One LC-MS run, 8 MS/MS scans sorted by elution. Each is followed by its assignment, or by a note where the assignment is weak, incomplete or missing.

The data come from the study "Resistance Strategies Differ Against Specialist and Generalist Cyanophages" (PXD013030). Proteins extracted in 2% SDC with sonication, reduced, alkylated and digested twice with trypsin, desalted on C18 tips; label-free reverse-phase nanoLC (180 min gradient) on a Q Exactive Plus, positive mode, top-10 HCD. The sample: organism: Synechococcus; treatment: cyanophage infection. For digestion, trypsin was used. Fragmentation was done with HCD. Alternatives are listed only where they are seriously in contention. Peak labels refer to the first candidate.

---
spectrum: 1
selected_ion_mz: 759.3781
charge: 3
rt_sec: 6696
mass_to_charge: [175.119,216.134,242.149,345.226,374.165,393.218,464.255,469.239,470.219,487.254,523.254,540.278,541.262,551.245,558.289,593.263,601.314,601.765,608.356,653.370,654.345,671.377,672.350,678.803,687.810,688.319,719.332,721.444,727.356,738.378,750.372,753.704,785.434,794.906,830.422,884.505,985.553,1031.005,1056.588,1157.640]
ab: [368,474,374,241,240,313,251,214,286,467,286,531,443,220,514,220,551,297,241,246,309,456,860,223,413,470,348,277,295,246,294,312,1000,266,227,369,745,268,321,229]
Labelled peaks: 393.218 -> y3 +M[Oxidation]VK | 464.255 -> y4 +A | 601.314 -> y5 +H | 672.350 -> y6 +A | 785.434 -> y7 +L | 884.505 -> y8 +V | 985.553 -> y9 +T | 1056.588 -> y10 +A | 1157.640 -> y11 +T | 794.906 -> y16 2+ | 830.422 -> y17 2+ +A | 1031.005 -> y21 2+ | 216.134 -> b2 +SK | 688.319 -> b7 | 608.356 -> y6-CH4SO | 551.245 -> b12-H2O 2+ | 601.765 -> b13-H2O 2+ | 687.810 -> b15-H2O 2+ | 753.704 -> precursor-NH3 3+
Hits:
- SKTNDAAGDGTTTATVLAHAM[Oxidation]VK	0.99

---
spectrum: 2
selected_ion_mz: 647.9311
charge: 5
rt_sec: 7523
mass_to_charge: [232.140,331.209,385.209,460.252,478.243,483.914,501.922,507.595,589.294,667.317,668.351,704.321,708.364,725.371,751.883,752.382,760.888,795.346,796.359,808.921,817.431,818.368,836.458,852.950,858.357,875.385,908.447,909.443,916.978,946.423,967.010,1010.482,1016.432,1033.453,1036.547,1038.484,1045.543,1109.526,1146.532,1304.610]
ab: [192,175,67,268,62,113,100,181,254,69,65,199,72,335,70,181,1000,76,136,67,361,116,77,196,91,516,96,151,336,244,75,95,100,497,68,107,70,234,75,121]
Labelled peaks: 232.140 -> y2 +GR | 331.209 -> y3 +V | 460.252 -> y4 +E | 589.294 -> y5 +E | 704.321 -> y6 +D | 818.368 -> y7 +N | 875.385 -> y8 +G | 946.423 -> y9 +A | 1033.453 -> y10 +S | 1146.532 -> y11 +I | 1304.610 -> y13 +GT | 708.364 -> b6 | 836.458 -> b7 +K | 668.351 -> b12 2+ | 725.371 -> b13 2+ +N | 483.914 -> b13 3+ | 760.888 -> b14 2+ +A | 507.595 -> b14 3+ | 817.431 -> b15 2+ +I | 852.950 -> b16 2+ +A | 916.978 -> b17 2+ +Q | 1045.543 -> b20 2+ +VGT | 858.357 -> y8-NH3 | 1016.432 -> y10-NH3 | 751.883 -> b14-H2O 2+ | 752.382 -> b14-NH3 2+ | 808.921 -> b15-NH3 2+ | 1036.547 -> b20-H2O 2+
Hits:
- KIEEHAKPISDSNAIAQVGTISAGNDEEVGR	0.99

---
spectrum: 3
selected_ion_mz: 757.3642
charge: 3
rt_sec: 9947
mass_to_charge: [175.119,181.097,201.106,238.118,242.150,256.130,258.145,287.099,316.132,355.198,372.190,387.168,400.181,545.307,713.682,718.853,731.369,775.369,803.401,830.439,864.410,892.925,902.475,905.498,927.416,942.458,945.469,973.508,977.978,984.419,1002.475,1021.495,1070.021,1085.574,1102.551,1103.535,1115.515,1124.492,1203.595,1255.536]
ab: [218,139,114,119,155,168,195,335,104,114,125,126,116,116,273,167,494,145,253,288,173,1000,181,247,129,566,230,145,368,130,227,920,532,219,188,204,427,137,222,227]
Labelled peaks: no assignments
Hits: unknown

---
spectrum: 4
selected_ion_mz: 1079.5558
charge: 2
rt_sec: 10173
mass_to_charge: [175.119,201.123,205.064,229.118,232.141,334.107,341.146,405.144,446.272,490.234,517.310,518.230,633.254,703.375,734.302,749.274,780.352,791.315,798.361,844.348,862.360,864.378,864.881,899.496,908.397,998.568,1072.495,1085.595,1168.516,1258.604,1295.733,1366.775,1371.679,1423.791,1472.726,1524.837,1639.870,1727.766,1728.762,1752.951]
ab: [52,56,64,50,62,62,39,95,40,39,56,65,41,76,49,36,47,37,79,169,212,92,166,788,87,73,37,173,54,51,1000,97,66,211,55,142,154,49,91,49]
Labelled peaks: 175.119 -> y1 +R | 232.141 -> y2 +G | 446.272 -> y4 +TL | 517.310 -> y5 +A | 703.375 -> y7 +GE | 899.496 -> y9 +PV | 998.568 -> y10 +V | 1085.595 -> y11 +S | 1295.733 -> y13 +PI | 1366.775 -> y14 +A | 1423.791 -> y15 +G | 1524.837 -> y16 +T | 1639.870 -> y17 +D | 205.064 -> b2 +GM[Oxidation] | 334.107 -> b3 +E | 518.230 -> b5 +IA | 633.254 -> b6 +D | 734.302 -> b7 +T | 862.360 -> b9 +GA | 1072.495 -> b11 +PI | 1258.604 -> b13 +SV | 798.361 -> b9-CH4SO | 844.348 -> b9-H2O | 490.234 -> a5 | 201.123 -> internal-IS
Hits:
- GM[Oxidation]EIADTGAPISVPVGEATLGR at M+1	0.80
- GM[Oxidation]EAIDTGAPISVPVGEATLGR at M+1	0.15
These differ by one swap of neighbours.

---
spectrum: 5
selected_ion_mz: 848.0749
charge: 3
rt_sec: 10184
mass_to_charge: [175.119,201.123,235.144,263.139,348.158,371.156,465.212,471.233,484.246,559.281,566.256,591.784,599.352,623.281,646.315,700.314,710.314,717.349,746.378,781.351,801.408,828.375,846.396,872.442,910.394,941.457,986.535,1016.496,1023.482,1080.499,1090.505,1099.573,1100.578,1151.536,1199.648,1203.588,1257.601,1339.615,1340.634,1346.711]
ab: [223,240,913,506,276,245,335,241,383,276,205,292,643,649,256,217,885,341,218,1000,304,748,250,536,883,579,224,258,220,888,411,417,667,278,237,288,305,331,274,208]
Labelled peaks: 465.212 -> y4 | 566.256 -> y5 +T | 623.281 -> y6 +G | 710.314 -> y7 +S | 781.351 -> y8 +A | 910.394 -> y9 +E | 1023.482 -> y10 +L | 1080.499 -> y11 +G | 1151.536 -> y12 +A | 1339.615 -> y14 +ST | 263.139 -> b2 +VY | 746.378 -> b7 | 1090.505 -> b10 +SEQ | 1203.588 -> b11 +I | 559.281 -> y6-CH4SO | 646.315 -> y7-CH4SO | 717.349 -> y8-CH4SO | 1016.496 -> y11-CH4SO | 846.396 -> y17-H2O 2+ | 235.144 -> a2 | 201.123 -> internal-LS | 348.158 -> internal-YP[Oxidation]A | 371.156 -> internal-P[Oxidation]AAD
Hits:
- VYP[Oxidation]AADLSEQISTAGLEASGTGNM[Oxidation]K	0.70

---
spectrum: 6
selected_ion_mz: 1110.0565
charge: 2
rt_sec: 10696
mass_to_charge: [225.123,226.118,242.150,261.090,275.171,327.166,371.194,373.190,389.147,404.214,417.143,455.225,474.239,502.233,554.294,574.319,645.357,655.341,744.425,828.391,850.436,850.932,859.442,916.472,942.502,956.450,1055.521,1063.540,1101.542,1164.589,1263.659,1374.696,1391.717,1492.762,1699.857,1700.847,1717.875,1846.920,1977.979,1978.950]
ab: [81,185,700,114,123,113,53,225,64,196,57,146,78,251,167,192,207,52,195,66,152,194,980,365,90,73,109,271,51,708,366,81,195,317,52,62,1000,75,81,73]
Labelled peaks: no assignments
Hits: no peptide assigned

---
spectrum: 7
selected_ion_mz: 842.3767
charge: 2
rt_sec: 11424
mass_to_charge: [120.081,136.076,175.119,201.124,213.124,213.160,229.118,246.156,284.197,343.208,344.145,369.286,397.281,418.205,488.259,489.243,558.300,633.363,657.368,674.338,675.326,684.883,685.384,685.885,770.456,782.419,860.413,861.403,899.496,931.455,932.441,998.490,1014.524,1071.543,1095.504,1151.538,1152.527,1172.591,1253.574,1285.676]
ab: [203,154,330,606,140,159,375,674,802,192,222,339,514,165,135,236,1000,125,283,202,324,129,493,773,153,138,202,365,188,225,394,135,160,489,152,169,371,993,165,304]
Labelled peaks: 175.119 -> y1 +R | 246.156 -> y2 +A | 418.205 -> y4 +GN[Deamidated] | 489.243 -> y5 +A | 675.326 -> y6 +W | 861.403 -> y7 +W | 932.441 -> y8 +A | 1095.504 -> y9 +Y | 1152.527 -> y10 +G | 1253.574 -> y11 +T | 229.118 -> b2 +DL | 344.145 -> b3 +D | 201.124 -> a2 | 136.076 -> Y immonium
Hits:
- DLDSTGYAWWAGN[Deamidated]AR	0.99

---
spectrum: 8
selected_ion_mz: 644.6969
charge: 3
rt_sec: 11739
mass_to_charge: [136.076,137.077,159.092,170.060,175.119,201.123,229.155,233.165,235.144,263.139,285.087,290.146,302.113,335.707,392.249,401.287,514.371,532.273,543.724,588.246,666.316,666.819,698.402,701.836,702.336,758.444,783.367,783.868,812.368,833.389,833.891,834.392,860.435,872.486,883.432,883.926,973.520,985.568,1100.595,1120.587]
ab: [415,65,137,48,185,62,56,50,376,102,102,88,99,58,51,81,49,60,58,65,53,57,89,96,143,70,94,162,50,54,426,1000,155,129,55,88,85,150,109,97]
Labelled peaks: 860.435 -> y8 | 973.520 -> y9 +I | 1120.587 -> y10 +F | 698.402 -> b6
Hits:
- KKAPC[Carbamidomethyl]IIFIDELDAIGK at M+1	0.80